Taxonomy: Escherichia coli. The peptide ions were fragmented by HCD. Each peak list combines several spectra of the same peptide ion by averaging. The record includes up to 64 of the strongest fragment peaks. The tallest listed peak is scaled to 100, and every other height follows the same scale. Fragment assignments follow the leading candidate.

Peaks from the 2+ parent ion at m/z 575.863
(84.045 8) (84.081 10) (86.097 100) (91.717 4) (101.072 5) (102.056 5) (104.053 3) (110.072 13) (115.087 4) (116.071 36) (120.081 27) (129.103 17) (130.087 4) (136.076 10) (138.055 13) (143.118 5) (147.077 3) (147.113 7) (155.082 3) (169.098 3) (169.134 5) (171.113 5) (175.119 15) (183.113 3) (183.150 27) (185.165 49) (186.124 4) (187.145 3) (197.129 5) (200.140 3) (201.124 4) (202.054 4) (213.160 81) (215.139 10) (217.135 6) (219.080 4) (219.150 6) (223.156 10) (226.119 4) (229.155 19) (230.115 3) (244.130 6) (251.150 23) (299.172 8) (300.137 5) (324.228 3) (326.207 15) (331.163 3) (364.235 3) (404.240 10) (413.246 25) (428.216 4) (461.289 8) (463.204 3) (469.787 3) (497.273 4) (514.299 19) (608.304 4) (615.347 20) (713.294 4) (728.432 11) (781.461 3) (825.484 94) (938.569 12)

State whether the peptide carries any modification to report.
No, none.

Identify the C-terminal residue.
Residue: arginine (R).

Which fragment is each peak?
{"84.045": "imm E-H2O", "86.097": "imm L/I", "102.056": "imm E", "175.119": "y1+", "185.165": "a2+", "187.145": "internal LT-CO", "197.129": "internal LT-H2O", "213.160": "b2+", "215.139": "internal LT", "299.172": "y5-H2O++", "324.228": "internal IPL", "404.240": "y7-H2O++", "413.246": "y7++", "469.787": "y8++", "497.273": "y4-NH3+", "514.299": "y4+", "615.347": "y5+", "728.432": "y6+", "825.484": "y7+", "938.569": "y8+"}

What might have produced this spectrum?
IVIPLTPIER (confidence 0.99)

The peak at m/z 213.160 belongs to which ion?
m/z 213.160 = b2+; the first 2 residues (IV), charge 1+.

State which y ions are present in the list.
y1, y4, y5, y6, y7 and y8.

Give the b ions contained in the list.
b2.

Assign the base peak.
m/z 86.097 is assigned as imm L/I, that is, the immonium ion of leucine or isoleucine.